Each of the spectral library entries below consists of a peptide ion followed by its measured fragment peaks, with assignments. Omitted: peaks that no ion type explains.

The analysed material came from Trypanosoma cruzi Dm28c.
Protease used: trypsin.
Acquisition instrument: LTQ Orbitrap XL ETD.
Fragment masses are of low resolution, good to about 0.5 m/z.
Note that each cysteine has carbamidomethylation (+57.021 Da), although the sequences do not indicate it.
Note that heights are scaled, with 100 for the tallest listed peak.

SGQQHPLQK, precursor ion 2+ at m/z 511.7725
257.18,5 y2-H2O; 258.15,8 y2-NH3; 273.22,6 b3
275.13,6 y2; 388.27,6 y3; 467.31,7 y4-H2O
468.45,16 y8++; 485.34,100 y4; 486.35,25 y4 isotope
520.35,8 b5-H2O; 538.31,39 b5; 539.28,11 b5 isotope
604.41,11 y5-H2O; 622.51,19 y5; 623.39,6 y5 isotope
732.43,4 y6-H2O; 733.39,9 y6-NH3; 748.41,10 b7
749.42,5 b7 isotope; 750.56,10 y6; 876.38,19 b8
877.46,10 b8 isotope
Est. probability: 99%

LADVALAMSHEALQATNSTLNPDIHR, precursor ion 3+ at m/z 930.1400
425.20,23 y3; 637.38,62 y5; 638.33,21 y5 isotope
734.09,18 y13++; 751.33,100 y6; 752.51,26 y6 isotope
812.08,22 b16++; 844.39,70 a9; 864.43,30 y7
865.44,21 y7 isotope; 965.46,29 y8; 1002.27,19 y18++
1052.59,43 y9; 1103.70,70 y20++; 1138.39,19 b11
1159.76,39 y21++; 1166.55,22 y10; 1195.74,64 y22++
1209.44,41 b12; 1267.63,31 y11; 1322.63,38 b13
Est. probability: 99%

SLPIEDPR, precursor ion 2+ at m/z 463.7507
173.08,4 a2; 183.12,3 b2-H2O; 201.07,3 b2
272.16,38 y2; 363.75,100 y6++; 655.37,8 b6
656.30,2 b6 isotope; 726.34,16 y6; 727.41,3 y6 isotope
Est. probability: 99%